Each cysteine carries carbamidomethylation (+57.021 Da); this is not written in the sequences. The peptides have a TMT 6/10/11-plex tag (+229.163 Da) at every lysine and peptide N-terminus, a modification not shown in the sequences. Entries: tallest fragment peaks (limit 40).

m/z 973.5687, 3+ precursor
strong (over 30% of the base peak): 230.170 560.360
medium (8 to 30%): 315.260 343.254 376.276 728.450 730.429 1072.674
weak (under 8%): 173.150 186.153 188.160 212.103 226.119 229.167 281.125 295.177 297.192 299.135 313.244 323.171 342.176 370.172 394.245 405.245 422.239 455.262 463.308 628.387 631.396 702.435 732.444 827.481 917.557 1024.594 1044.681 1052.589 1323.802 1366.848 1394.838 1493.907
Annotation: [(226.119, "internal PGA"), (230.170, "tag ion"), (281.125, "internal PSN-H2O"), (299.135, "internal PSN"), (315.260, "a1"), (323.171, "internal PPGA"), (343.254, "b1"), (370.172, "internal PSNA"), (376.276, "y1"), (422.239, "internal PPGAV"), (463.308, "y2"), (560.360, "y3"), (628.387, "b4"), (631.396, "y4"), (728.450, "y5"), (730.429, "internal PTSSK"), (827.481, "internal PTSSKP"), (1044.681, "a6"), (1072.674, "b6"), (1323.802, "b9"), (1366.848, "a10"), (1394.838, "b10"), (1493.907, "b11")]
Call: LPTSSKPPGAVPSNALTNPAPSK
Certainty: 99%
Mods: only the fixed ones
Molecular formula: C122[13C]12H223N30[15N]3O38
Error: -0.1 ppm
Explained intensity: 82%
Bond coverage: 11 of 22
Protein: Mitochondrial antiviral-signaling protein (MAVS, Q7Z434)
Protein positions: 326-348
Order taken from the database: P2-S4, S5-K6, P7-G9, P12-N18

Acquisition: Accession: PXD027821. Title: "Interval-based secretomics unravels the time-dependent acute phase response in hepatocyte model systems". Species: Homo sapiens. Digestion protease: trypsin. For these measurements the instrument was Q Exactive.